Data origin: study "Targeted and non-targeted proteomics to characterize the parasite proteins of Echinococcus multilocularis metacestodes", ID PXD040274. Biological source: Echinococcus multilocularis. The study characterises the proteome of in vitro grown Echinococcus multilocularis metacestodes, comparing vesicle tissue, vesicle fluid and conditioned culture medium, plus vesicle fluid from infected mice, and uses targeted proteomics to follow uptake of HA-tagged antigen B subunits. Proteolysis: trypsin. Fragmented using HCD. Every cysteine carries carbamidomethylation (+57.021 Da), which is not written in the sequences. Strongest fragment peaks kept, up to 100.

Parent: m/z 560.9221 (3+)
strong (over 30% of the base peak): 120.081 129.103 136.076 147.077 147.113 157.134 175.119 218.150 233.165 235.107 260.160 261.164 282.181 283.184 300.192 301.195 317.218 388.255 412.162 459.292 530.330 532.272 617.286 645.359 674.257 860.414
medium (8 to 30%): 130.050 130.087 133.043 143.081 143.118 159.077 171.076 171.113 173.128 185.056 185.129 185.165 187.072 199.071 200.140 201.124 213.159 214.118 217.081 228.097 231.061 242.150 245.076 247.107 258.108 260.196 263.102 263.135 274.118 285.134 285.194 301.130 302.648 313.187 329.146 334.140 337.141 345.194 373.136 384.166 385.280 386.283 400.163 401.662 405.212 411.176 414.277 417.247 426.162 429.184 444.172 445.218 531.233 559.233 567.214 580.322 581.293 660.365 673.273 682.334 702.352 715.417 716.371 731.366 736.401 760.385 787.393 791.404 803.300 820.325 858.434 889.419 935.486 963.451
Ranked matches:
- QYHFDETDDAAAVAK | very strong
Mods: none
Elemental formula: C73H105N19O27
Monoisotopic mass: 1679.7427 Da
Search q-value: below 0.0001
Protein: Gamma-soluble NSF attachment protein (EmuJ_000924400, A0A068Y9T7)
Location: 229-243
Neutral mass: 1679.744 Da
Stretches of unproven order: Q1-H3, F4-E6
Fragment ions: 147.113 y(1), 218.150 y(2), 317.218 y(3), 388.255 y(4), 459.292 y(5), 530.330 y(6), 645.359 y(7), 760.385 y(8), 429.184 b(3), 820.325 b(6), 129.103 y(1)-H2O, 130.087 y(1)-NH3, 200.140 y(2)-H2O, 201.124 y(2)-NH3, 300.192 y(3)-NH3, 274.118 b(2)-H2O, 411.176 b(3)-H2O, 412.162 b(3)-NH3, 559.233 b(4)-NH3, 673.273 b(5)-H2O, 674.257 b(5)-NH3, 337.141 b(5)-H2O++, 803.300 b(6)-NH3, 401.662 b(6)-H2O++, 567.214 b(9)-H2O++, 214.118 int(AAA), 242.150 int(AAV), 258.108 int(DAA), 313.187 int(AAAV), 329.146 int(DAAA), 373.136 int(DDAA), 400.163 int(HFD), 120.081 imm. F, 136.076 imm. Y